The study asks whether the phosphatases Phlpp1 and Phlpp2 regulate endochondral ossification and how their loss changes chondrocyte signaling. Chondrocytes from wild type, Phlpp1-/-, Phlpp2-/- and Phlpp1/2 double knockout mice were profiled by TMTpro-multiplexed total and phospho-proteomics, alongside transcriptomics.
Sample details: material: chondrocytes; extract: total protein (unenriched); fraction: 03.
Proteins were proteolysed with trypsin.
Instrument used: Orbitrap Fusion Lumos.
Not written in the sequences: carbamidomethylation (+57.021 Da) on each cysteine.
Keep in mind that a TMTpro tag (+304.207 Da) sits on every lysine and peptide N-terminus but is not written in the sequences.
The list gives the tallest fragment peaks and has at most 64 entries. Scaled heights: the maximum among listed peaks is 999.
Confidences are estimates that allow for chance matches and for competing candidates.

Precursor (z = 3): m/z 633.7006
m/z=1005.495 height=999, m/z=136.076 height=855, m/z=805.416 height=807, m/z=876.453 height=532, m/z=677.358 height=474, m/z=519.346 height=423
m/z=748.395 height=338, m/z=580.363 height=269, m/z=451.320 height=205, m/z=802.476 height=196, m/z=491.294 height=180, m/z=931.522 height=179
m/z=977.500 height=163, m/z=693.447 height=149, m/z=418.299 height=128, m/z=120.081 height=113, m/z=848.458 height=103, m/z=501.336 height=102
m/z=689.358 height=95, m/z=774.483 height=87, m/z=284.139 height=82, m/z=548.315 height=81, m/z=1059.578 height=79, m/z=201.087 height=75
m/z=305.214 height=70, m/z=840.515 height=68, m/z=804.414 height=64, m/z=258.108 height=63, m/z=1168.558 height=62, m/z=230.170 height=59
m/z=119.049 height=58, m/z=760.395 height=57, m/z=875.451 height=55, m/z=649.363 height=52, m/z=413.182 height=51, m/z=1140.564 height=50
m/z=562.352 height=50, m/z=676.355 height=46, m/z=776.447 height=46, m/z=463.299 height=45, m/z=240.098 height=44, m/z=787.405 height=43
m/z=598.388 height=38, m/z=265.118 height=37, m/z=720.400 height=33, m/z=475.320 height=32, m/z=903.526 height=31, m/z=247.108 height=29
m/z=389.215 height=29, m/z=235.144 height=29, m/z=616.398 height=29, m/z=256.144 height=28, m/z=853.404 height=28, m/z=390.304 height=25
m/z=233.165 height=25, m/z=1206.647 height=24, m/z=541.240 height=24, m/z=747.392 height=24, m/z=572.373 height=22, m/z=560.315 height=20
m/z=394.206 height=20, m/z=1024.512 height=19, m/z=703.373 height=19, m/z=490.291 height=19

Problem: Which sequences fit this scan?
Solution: LTPWEQFLEK
Confidence: high
Runners-up: nothing close

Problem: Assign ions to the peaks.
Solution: 519.346: b2, 580.363: y2, 451.320: y1, 802.476: b4, 931.522: b5, 693.447: y3, 418.299: b1, 120.081: imm F, 501.336: b2-H2O, 774.483: a4, 1059.578: b6, 305.214: intact tag, 840.515: y4, 413.182: PWE internal, 562.352: y2-H2O, 598.388: b3-H2O, 903.526: a5, 616.398: b3, 390.304: a1, 1206.647: b7, 541.240: PWEQ internal